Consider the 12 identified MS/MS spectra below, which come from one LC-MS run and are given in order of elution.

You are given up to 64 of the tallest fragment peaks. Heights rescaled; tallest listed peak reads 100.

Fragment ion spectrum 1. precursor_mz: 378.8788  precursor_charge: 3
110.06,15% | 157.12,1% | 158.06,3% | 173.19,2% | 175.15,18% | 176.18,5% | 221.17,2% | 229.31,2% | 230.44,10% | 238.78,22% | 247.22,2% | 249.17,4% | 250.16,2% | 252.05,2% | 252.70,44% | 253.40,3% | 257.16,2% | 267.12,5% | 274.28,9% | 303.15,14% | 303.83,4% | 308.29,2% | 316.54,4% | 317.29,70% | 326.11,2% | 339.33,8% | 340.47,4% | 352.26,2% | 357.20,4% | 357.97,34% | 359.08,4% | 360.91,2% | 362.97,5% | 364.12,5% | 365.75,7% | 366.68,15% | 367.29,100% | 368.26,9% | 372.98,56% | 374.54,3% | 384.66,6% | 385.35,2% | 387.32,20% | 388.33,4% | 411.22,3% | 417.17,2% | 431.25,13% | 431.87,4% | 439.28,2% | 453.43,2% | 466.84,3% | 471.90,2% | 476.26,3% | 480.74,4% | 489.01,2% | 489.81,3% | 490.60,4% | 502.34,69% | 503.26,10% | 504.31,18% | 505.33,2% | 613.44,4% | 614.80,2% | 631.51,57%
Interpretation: (+229.16)-HHEDLVR
How sure: 0.99
Calculated monoisotopic mass: 1133.6144 Da | Precursor mass error: +0.1 ppm | Cleavages seen: 6 of 6 | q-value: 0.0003 | Source protein: Calponin-homology (CH) domain-containing protein (PAPYR_215, A0ABQ8UVR9) | Precursor neutral mass: 1133.615 Da | Residues whose order the peaks leave open: none
Explained peaks:
110.06 → Imm-H
175.15 → y1
252.70 → b2++
274.28 → y2
317.29 → b3++
339.33 → a1
367.29 → b1
368.26 → b1 13C
372.98 → p-H2O+++
387.32 → y3
388.33 → y3 13C
431.25 → b5++
502.34 → y4
503.26 → y4 13C
504.31 → b2
505.33 → b2 13C
631.51 → y5

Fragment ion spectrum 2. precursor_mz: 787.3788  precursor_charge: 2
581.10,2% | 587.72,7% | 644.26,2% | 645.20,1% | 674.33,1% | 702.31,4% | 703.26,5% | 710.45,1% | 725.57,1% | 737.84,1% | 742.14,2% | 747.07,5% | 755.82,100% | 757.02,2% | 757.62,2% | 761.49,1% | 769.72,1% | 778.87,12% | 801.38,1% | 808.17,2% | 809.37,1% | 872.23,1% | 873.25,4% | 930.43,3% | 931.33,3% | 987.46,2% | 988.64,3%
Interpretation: (+229.16)-LEDDVEHGM(+15.99)QR
How sure: 0.90
Calculated monoisotopic mass: 1572.7405 Da | Precursor mass error: +1.6 ppm | Cleavages seen: 2 of 10 | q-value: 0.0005 | Source protein: Cullin 1 (PAPYR_2292, A0ABQ8UQZ9) | Precursor neutral mass: 1572.743 Da | Residues whose order the peaks leave open: L1-D4, V5-E6, H7-R11
Explained peaks:
702.31 → b4
930.43 → b6

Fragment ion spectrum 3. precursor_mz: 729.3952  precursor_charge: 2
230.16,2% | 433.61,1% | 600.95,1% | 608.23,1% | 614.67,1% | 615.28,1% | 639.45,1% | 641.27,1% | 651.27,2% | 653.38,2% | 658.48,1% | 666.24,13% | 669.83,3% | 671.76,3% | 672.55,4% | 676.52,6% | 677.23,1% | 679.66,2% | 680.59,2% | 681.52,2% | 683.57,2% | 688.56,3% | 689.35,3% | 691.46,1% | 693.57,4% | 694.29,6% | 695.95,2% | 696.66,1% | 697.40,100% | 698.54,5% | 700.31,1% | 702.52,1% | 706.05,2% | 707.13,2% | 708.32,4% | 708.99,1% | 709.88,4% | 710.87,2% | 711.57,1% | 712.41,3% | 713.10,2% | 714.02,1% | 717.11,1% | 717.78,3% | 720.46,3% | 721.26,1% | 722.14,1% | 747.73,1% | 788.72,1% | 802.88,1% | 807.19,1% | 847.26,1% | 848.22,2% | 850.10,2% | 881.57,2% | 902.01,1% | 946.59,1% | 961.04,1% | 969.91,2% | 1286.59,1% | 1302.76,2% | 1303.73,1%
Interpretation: (+229.16)-NTYQAAM(+15.99)GK(+229.16)
How sure: 0.90
Calculated monoisotopic mass: 1456.7750 Da | Precursor mass error: +0.6 ppm | Cleavages seen: 0 of 8 | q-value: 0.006 | Source protein: DNA-directed RNA polymerase subunit beta (PAPYR_7509, A0ABQ8UHD9) | Precursor neutral mass: 1456.776 Da | Residues whose order the peaks leave open: N1-K9
Explained peaks:
708.32 → a4
720.46 → p-H2O++

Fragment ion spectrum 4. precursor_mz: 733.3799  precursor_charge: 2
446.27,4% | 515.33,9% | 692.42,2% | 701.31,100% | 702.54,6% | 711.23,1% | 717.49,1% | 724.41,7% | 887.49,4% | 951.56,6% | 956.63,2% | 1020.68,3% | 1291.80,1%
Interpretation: (+229.16)-TDAM(+15.99)TADQLVR
How sure: 0.90
Calculated monoisotopic mass: 1464.7445 Da | Precursor mass error: +0.5 ppm | Cleavages seen: 4 of 10 | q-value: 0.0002 | Source protein: E3 ubiquitin-protein ligase HERC2 (PAPYR_6903, A0ABQ8UH86) | Precursor neutral mass: 1464.745 Da | Residues whose order the peaks leave open: T1-D2, A3-T5, A6-D7, Q8-V10
Explained peaks:
446.27 → b2
515.33 → y4
701.31 → y6
724.41 → p-H2O++
951.56 → b7
1020.68 → y9
1291.80 → b10

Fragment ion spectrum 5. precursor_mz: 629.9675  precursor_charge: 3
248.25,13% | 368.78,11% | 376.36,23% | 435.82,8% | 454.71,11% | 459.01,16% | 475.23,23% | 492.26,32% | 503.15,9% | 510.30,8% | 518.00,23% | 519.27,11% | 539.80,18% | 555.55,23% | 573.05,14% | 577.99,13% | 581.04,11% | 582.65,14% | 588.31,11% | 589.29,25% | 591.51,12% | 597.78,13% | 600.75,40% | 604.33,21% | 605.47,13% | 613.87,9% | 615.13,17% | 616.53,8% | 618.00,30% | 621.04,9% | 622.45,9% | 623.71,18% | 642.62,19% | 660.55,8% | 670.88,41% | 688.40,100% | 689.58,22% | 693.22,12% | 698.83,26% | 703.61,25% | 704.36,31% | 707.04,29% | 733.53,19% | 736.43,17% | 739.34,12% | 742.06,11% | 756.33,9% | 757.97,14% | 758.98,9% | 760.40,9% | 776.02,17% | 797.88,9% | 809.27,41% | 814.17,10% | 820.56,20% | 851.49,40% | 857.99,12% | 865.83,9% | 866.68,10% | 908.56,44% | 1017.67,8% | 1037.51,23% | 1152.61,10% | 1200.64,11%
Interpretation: (+229.16)-FDPVYEGDYNFHR
How sure: 0.99
Calculated monoisotopic mass: 1886.8791 Da | Precursor mass error: +0.9 ppm | Cleavages seen: 6 of 12 | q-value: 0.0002 | Source protein: 4-alpha-glucanotransferase (PAPYR_3605, A0ABQ8UQA7) | Precursor neutral mass: 1886.881 Da | Residues whose order the peaks leave open: Y5-E6, G7-D8, Y9-R13
Explained peaks:
368.78 → y5++
454.71 → y7++
492.26 → b2
510.30 → b7-H2O++ or y8-H2O++
519.27 → y8++ or b7++
589.29 → b3
600.75 → y9++
688.40 → b4
689.58 → b4 13C
698.83 → y11++
736.43 → y5
756.33 → y12++
851.49 → b5 or y6
908.56 → y7
1037.51 → y8 or b7
1152.61 → b8
1200.64 → y9

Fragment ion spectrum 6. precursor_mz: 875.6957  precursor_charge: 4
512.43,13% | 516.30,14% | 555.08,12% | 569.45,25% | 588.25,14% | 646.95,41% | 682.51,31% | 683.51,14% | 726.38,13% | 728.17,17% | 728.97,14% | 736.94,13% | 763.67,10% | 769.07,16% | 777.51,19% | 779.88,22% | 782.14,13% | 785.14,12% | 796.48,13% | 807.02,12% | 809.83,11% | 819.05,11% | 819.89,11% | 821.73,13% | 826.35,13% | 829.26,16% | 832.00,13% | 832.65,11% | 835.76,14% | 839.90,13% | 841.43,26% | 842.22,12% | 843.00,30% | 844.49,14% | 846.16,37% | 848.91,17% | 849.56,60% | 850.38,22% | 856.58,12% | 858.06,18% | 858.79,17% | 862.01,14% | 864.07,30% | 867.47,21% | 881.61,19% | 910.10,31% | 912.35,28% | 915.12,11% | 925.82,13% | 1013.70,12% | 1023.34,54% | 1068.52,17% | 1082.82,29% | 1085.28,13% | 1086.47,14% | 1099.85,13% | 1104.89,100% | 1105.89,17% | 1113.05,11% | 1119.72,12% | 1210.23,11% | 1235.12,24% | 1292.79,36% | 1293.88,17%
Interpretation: (+229.16)-VDRDDVAHPVEEVAGPEYPLGLADVDHSLR
How sure: 0.99
Calculated monoisotopic mass: 3498.7582 Da | Precursor mass error: -1.3 ppm | Cleavages seen: 9 of 29 | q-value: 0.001 | Source protein: Microtubule-associated protein (PAPYR_2666, A0ABQ8UT06) | Precursor neutral mass: 3498.754 Da | Residues whose order the peaks leave open: V1-H8, P9-E12, A14-G15, P16-E17, P19-L20, G21-D24, V25-D26, H27-R30
Explained peaks:
512.43 → y4
569.45 → b8++
646.95 → y12++
682.51 → b17+++
726.38 → y6
796.48 → b12++
841.43 → y7 or y15++
846.16 → b13++
910.10 → b15++
1023.34 → b17++
1082.82 → y10
1104.89 → b18++
1119.72 → b8-H2O
1292.79 → y12
1293.88 → y12 13C

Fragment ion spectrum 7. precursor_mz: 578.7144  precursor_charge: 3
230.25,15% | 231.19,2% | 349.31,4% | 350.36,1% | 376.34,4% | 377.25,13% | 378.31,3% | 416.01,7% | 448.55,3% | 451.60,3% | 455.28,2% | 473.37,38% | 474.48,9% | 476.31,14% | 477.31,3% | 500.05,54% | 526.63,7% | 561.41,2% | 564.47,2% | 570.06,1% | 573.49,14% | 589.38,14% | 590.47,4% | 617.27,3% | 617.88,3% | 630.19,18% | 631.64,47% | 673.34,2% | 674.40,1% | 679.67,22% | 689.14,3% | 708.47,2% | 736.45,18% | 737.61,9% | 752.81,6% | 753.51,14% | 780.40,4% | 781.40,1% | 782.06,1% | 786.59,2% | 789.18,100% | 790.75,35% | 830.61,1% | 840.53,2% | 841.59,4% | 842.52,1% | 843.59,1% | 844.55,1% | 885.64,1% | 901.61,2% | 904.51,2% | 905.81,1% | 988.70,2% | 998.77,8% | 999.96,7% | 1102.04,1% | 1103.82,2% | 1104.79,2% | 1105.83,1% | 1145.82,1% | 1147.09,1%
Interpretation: (+229.16)-FVLFPAK(+229.16)PK(+229.16)
How sure: 0.99
Calculated monoisotopic mass: 1733.1212 Da | Precursor mass error: +0.1 ppm | Cleavages seen: 8 of 8 | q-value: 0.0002 | Source protein: Rho-related protein racB (PAPYR_7074, A0ABQ8UFD9) | Precursor neutral mass: 1733.121 Da | Residues whose order the peaks leave open: none
Explained peaks:
349.31 → a1
376.34 → y1
377.25 → b1
378.31 → b1 13C
416.01 → y3++
451.60 → y4++
473.37 → y2
474.48 → y2 13C
476.31 → b2
477.31 → b2 13C
500.05 → y5++
564.47 → y6-H2O++
573.49 → y6++
589.38 → b3
590.47 → b3 13C
630.19 → y7++
631.64 → b7++
679.67 → y8++
736.45 → b4
737.61 → b4 13C
901.61 → y4
998.77 → y5
999.96 → y5 13C

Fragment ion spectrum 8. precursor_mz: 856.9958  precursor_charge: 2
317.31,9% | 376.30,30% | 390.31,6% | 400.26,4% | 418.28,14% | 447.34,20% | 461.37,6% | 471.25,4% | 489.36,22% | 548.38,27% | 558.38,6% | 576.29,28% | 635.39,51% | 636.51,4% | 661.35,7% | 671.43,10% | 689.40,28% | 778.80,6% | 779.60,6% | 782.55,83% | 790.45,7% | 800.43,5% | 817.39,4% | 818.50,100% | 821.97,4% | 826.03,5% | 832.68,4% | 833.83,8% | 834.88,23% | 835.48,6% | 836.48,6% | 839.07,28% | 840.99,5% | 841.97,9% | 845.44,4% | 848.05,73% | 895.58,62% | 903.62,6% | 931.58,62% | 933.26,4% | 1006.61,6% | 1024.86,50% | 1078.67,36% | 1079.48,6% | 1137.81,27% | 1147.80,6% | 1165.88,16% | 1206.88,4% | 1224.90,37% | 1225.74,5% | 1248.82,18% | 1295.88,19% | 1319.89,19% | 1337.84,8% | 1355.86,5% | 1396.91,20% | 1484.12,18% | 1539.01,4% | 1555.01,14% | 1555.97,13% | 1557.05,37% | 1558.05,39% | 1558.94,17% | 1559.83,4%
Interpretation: (+229.16)-STASLEIFSTAK(+229.16)
How sure: 0.99
Calculated monoisotopic mass: 1711.9762 Da | Precursor mass error: +0.5 ppm | Cleavages seen: 11 of 11 | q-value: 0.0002 | Source protein: Sec16 Sec23-binding domain-containing protein (PAPYR_5208, A0ABQ8ULS4) | Precursor neutral mass: 1711.977 Da | Residues whose order the peaks leave open: none
Explained peaks:
317.31 → b1
376.30 → y1
390.31 → a2
400.26 → b2-H2O
418.28 → b2
447.34 → y2
461.37 → a3
471.25 → b3-H2O
489.36 → b3
548.38 → y3
558.38 → b4-H2O
576.29 → b4
635.39 → y4
636.51 → y4 13C
661.35 → a5
671.43 → b5-H2O
689.40 → b5
782.55 → y5
790.45 → a6
800.43 → b6-H2O
818.50 → b6
848.05 → p-H2O++
895.58 → y6
903.62 → a7
931.58 → b7
1006.61 → y7-H2O
1024.86 → y7
1078.67 → b8
1079.48 → b8 13C
1137.81 → y8
1147.80 → b9-H2O
1165.88 → b9
1206.88 → y9-H2O
1224.90 → y9
1225.74 → y9 13C
1248.82 → b10-H2O
1295.88 → y10
1319.89 → b11-H2O
1337.84 → b11
1396.91 → y11

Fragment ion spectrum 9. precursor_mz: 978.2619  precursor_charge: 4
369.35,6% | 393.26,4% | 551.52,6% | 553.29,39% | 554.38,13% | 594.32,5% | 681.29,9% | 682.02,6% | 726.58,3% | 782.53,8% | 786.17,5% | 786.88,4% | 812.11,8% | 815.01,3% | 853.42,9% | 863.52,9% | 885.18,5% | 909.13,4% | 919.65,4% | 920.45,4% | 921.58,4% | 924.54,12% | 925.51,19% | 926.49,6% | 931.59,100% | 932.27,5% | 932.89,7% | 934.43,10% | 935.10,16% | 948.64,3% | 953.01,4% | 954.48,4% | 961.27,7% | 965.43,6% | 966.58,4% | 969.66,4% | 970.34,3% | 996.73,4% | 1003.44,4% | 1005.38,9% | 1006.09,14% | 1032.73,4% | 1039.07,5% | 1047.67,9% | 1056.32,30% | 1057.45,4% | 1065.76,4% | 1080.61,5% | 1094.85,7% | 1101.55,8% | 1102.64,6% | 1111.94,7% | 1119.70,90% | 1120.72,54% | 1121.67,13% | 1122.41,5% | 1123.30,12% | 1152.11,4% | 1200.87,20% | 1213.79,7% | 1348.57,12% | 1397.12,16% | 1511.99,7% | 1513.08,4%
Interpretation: (+229.16)-GAVM(+15.99)LVDTSPPPTPGPAAPASATPSATAAGVAATQPSPPR
How sure: 0.90
Calculated monoisotopic mass: 3909.0145 Da | Precursor mass error: +1.0 ppm | Cleavages seen: 13 of 39 | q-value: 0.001 | Source protein: Autophagy-related protein 18 (PAPYR_7472, A0ABQ8UK71) | Precursor neutral mass: 3909.018 Da | Residues whose order the peaks leave open: G1-D7, P10-T13, P14-G15, P16-A17, A18-A20, S21-V31, P36-S37, P38-R40
Explained peaks:
369.35 → y3
553.29 → y5
554.38 → y5 13C
681.29 → y6
782.53 → y7
853.42 → y8
919.65 → y20++
924.54 → y9
931.59 → b7
1032.73 → b8
1039.07 → y23++
1101.55 → b9-H2O
1102.64 → b9-H2O 13C
1119.70 → b9
1120.72 → b9 13C
1123.30 → y25++
1511.99 → b13
1513.08 → b13 13C

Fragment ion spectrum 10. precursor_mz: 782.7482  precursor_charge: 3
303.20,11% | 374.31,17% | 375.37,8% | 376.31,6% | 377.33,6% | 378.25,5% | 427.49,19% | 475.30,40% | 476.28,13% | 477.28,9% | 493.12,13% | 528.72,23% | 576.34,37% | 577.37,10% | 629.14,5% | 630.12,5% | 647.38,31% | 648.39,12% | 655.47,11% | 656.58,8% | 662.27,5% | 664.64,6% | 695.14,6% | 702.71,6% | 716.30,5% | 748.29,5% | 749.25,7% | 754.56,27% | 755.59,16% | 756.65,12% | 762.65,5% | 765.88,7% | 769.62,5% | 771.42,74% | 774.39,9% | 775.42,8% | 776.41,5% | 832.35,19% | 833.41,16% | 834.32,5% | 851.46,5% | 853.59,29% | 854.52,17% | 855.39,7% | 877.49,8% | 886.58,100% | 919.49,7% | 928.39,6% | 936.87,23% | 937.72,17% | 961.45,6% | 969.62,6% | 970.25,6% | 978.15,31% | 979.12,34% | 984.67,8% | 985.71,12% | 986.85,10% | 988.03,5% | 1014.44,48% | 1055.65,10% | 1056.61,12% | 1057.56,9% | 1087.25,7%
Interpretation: (+229.16)-LGAALVVMASDEQGQATTAQR
How sure: 0.99
Calculated monoisotopic mass: 2345.2212 Da | Precursor mass error: +0.7 ppm | Cleavages seen: 12 of 20 | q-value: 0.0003 | Source protein: Methionine synthase (PAPYR_5128, A0ABQ8UIL1) | Precursor neutral mass: 2345.223 Da | Residues whose order the peaks leave open: L1-L5, S10-Q13, Q20-R21
Explained peaks:
303.20 → y2
374.31 → y3
427.49 → b7++
475.30 → y4
476.28 → y4 13C
576.34 → y5
577.37 → y5 13C
647.38 → y6
648.39 → y6 13C
655.47 → b5
754.56 → b6
755.59 → b6 13C
775.42 → y7
776.41 → y7 13C
832.35 → y8
853.59 → b7
854.52 → b7 13C
936.87 → b17++
978.15 → b18-H2O++
984.67 → b8
1055.65 → b9

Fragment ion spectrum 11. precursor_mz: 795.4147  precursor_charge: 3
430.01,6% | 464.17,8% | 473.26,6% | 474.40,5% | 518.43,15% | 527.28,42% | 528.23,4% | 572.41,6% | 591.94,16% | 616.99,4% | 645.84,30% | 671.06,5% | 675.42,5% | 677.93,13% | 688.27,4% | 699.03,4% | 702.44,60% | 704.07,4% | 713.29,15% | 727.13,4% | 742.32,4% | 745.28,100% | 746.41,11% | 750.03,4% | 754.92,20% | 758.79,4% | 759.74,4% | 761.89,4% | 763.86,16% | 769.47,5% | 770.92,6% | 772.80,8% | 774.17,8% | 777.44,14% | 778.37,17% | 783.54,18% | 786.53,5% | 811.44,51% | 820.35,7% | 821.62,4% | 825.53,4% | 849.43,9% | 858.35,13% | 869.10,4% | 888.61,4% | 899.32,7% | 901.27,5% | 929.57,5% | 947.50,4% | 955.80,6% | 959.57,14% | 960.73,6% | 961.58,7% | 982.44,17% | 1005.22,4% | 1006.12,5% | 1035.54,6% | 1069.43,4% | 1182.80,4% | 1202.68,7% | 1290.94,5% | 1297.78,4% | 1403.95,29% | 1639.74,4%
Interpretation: (+229.16)-SPLPPQWFDGATLPALEC(+57.02)R
How sure: 0.99
Calculated monoisotopic mass: 2383.2197 Da | Precursor mass error: +1.1 ppm | Cleavages seen: 10 of 18 | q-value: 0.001 | Source protein: Fibronectin type-III domain-containing protein (PAPYR_7668, A0ABQ8UGD9) | Precursor neutral mass: 2383.222 Da | Residues whose order the peaks leave open: S1-L3, P4-Q6, D9-G10, A15-L16, E17-R19
Explained peaks:
464.17 → y3
518.43 → b7++
527.28 → b3
528.23 → b3 13C
591.94 → b8++
675.42 → y12++
677.93 → b10++
713.29 → b11++
745.28 → y6
746.41 → y6 13C
754.92 → b12-H2O++
763.86 → b12++
811.44 → b13-H2O++
820.35 → b13++
849.43 → b6
858.35 → y7
869.10 → b14++
929.57 → y16++
959.57 → y8
960.73 → y8 13C
1035.54 → b7
1202.68 → y11
1639.74 → b13

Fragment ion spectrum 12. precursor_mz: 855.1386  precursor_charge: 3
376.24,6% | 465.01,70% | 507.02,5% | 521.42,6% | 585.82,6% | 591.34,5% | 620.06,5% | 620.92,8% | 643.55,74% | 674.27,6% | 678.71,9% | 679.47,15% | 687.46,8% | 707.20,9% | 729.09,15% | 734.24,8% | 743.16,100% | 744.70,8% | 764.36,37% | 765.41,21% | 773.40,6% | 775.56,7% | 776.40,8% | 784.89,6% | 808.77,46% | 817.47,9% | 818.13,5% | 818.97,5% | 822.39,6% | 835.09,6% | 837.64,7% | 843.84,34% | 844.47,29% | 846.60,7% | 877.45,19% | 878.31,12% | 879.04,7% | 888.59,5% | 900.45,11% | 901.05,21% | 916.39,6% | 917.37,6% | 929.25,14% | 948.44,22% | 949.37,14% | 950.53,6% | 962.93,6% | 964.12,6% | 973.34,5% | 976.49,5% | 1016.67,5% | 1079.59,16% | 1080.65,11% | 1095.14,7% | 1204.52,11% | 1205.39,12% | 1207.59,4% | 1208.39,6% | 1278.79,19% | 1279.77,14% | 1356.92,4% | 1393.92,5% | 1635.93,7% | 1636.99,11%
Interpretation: (+229.16)-LK(+229.16)LDLEDAQMALGSLMSNR
How sure: 0.99
Calculated monoisotopic mass: 2562.3915 Da | Precursor mass error: +1.0 ppm | Cleavages seen: 11 of 18 | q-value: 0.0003 | Source protein: Dynein heavy chain 8 (PAPYR_5947, A0ABQ8ULL9) | Precursor neutral mass: 2562.394 Da | Residues whose order the peaks leave open: L1-D4, S14-M16, S17-R19
Explained peaks:
376.24 → y3
465.01 → b4++
521.42 → b5++
585.82 → b6++
643.55 → b7++
678.71 → b8++
707.20 → y6
743.16 → b9++
764.36 → y7
765.41 → y7 13C
808.77 → b10++
835.09 → b11-H2O++
843.84 → b11++
877.45 → y8
878.31 → y8 13C
900.45 → b12++
929.25 → b13++
948.44 → y9
949.37 → y9 13C
1079.59 → y10
1080.65 → y10 13C
1207.59 → y11
1356.92 → b8

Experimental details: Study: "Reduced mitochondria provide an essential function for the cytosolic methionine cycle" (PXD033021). In terms of species, the sample is from Paratrimastix pyriformis. Conditions of this sample: material: cells; tmt channels: differential centrifugation subcellular fractions (LOPIT). Proteolytic enzyme: trypsin. Acquired on Orbitrap Fusion with CID. Low-resolution MS/MS; allow 0.5 m/z on fragment masses.